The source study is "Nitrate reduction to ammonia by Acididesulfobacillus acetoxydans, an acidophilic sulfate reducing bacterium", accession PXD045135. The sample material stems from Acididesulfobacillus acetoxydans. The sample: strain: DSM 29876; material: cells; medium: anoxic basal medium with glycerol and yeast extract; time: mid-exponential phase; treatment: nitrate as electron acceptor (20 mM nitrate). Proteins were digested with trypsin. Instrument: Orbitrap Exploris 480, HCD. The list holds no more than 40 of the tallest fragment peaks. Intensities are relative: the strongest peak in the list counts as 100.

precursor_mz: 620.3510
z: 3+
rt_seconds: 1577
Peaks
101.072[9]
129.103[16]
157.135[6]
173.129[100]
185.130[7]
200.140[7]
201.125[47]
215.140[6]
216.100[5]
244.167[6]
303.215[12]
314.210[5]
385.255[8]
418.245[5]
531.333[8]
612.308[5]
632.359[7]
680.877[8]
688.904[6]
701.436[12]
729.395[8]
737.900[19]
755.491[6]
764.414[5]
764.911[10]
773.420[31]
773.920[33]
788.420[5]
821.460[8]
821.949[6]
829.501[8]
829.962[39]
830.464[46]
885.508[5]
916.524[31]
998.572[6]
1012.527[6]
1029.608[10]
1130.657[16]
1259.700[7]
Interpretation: TVIANTETISQGILDRK
Confidence: 99%
Other possibilities: -
Error: +8.2 ppm
Explained intensity: 89%
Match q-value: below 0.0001
Species: Acididesulfobacillus acetoxydans
Order not shown by the fragments: T1-V2, G12-I13, R16-K17
Ions assigned:
101.072: imm(Q)
129.103: y1-H2O
157.135: int(IA-CO)
173.129: a2
185.130: int(IA)
201.125: b2
215.140: int(TI)
216.100: int(NT)
303.215: y2
314.210: b3
418.245: y3
531.333: y4
680.877: y12²⁺
701.436: y6
729.395: y13-NH3²⁺
737.900: y13²⁺
764.414: y14-H2O²⁺
764.911: y14-NH3²⁺
773.420: y14²⁺
773.920: y14²⁺ M+1
821.460: y15-NH3²⁺
829.501: y7
829.962: y15²⁺
830.464: y15²⁺ M+1
916.524: y8
1012.527: b10-H2O
1029.608: y9
1130.657: y10
1259.700: y11